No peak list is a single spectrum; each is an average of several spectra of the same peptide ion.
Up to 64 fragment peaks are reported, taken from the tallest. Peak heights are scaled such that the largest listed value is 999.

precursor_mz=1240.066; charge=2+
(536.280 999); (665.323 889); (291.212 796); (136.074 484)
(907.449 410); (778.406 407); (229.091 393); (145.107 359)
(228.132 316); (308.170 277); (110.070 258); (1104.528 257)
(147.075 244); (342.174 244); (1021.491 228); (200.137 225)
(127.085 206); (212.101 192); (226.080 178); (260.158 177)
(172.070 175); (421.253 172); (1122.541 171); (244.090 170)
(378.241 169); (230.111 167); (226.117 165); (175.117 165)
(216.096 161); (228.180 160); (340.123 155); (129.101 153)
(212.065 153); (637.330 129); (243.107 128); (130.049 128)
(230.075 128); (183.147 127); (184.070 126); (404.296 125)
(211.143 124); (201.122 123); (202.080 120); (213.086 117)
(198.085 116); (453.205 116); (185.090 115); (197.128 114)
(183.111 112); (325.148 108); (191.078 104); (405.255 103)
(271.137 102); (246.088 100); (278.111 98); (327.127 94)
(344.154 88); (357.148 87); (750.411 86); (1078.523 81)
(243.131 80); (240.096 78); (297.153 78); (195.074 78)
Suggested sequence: (itraq4)-YLDELENTMMNYTTQNNLQ
Conf.: secure, 99%
Elemental formula: C102[13C]3H163N26[15N]O38S2 | Monoisotopic mass: 2478.1165 Da | Backbone bonds with an ion: 10 of 18 | Order taken from the database: M9-N17
Fragment ions: y1 147.075; y2 260.158; b1 308.170; b2 421.253; b3 536.280; b4 665.323; b5 778.406; b6 907.449; b7 1021.491; b8 1122.541; y1-NH3 130.049; y2-NH3 243.131; b8-H2O 1104.528; a4 637.330; a5 750.411; internal-NNL 342.174; internal-TQN 344.154; internal-QNN 357.148; imm. Y 136.074; tag ion 145.107

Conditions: This sample is of Plasmodium falciparum origin. MS2 fragmentation method: HCD.